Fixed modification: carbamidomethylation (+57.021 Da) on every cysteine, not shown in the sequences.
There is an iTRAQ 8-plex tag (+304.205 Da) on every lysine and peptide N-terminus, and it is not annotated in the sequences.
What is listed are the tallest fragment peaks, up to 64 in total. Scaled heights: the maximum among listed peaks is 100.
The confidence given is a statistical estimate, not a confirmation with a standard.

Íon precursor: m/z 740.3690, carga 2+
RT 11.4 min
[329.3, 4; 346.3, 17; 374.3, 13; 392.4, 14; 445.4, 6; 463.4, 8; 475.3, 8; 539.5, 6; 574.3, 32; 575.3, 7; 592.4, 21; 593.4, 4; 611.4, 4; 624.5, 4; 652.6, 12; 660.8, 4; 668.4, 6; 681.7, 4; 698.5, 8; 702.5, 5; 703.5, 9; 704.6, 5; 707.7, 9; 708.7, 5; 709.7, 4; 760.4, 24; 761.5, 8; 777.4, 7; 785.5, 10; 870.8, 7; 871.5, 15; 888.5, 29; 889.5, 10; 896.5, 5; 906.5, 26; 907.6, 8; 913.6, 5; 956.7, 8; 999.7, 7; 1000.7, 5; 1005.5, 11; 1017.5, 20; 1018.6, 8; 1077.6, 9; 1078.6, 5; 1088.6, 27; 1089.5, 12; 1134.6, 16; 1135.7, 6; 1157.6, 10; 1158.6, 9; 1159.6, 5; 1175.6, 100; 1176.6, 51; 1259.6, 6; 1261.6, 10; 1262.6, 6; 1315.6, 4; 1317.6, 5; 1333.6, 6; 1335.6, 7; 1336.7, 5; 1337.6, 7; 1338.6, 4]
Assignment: SAEQGEVENGR
Reliability: secure
PTMs: only the fixed ones
Elemental formula: C52[13C]7H98N19[15N]O24
Monoisotopic mass: 1478.7268 Da
Matched intensity: 46%
Cleavages seen: 8 of 10
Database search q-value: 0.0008
Source protein: Trafficking protein particle complex subunit 6B (Trappc6b, D3ZES2)
Location: 21-31
Residues whose order the peaks leave open: N9-R11
Explained peaks: 329.3: y3-NH3; 346.3: y3; 392.4: b1; 445.4: b2-H2O; 463.4: b2; 475.3: y4; 574.3: y5; 592.4: b3; 593.4: b3 isotope; 702.5: b4-H2O; 703.5: y6 or b4-NH3; 760.4: y7; 761.5: y7 isotope; 777.4: b5; 871.5: y8-NH3; 888.5: y8 or b6-H2O; 906.5: b6; 907.6: b6 isotope; 1005.5: b7; 1017.5: y9; 1018.6: y9 isotope; 1088.6: y10; 1089.5: y10 isotope; 1134.6: b8; 1135.7: b8 isotope

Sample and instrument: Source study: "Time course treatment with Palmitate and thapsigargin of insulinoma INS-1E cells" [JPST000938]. Sample species: Rattus rattus. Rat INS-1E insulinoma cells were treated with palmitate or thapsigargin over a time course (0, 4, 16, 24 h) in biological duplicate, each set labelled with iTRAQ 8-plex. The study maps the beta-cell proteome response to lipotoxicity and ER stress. Sample details: material: INS-1E insulinoma cells; strain: INS-1E. Digestion of the proteins employed trypsin. The peptide ions were fragmented by CID; the mass spectrometer was LTQ Orbitrap Velos. Fragments were measured at unit resolution, so match them within 0.5 m/z.